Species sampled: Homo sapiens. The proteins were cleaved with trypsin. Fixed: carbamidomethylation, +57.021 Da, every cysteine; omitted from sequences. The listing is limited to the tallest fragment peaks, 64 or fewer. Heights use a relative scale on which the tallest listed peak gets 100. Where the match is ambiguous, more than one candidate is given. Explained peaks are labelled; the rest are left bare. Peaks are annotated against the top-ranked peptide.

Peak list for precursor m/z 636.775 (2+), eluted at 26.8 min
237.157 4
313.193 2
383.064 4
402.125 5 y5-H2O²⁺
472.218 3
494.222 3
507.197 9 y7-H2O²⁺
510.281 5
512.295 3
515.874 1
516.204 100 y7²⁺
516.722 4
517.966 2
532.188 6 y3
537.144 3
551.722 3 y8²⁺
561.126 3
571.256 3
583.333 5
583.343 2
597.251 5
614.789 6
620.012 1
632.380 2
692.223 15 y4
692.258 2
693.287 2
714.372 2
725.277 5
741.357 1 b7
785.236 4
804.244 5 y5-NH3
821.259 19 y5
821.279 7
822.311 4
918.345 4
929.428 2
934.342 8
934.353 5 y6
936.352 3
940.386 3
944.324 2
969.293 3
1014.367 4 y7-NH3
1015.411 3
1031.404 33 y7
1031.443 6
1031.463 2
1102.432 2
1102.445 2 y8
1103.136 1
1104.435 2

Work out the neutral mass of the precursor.
Result 1271.535 Da; calc: (m/z − 1.00728) × 2.

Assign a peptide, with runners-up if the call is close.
{"GLAPIECY[Phospho]NR": 0.99}